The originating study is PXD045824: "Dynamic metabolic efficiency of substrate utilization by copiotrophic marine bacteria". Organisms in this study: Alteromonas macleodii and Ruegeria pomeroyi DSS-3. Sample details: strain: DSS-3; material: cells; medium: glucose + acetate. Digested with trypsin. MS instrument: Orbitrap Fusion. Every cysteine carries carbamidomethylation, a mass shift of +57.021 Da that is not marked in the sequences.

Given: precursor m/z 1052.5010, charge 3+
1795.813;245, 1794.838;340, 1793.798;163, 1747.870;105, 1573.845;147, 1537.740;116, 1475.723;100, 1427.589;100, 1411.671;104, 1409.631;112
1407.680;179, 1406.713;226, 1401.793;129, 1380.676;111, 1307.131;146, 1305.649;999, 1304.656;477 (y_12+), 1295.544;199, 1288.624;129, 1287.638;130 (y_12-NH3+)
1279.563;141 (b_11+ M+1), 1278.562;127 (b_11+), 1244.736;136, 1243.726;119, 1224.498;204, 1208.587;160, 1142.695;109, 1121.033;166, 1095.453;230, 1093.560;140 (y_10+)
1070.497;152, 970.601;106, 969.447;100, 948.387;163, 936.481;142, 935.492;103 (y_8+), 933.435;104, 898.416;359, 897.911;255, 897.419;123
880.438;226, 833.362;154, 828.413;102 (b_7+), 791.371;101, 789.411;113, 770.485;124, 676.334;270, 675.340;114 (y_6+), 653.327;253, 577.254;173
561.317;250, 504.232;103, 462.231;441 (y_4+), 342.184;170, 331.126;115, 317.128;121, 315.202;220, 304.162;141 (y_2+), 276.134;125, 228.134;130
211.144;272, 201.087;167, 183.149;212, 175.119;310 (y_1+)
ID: DIKEQDVFMGDMPLMTPNGTFIVNGTER
Confidence: 90%
Mods: none | Elemental formula: C136H215N35O45S3 | Calculated mass: 3154.4773 Da | Precursor error: +1.2 ppm | Explained intensity: 19% | Bonds covered: 9 of 27 | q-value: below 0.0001 | Observed mass: 3154.481 Da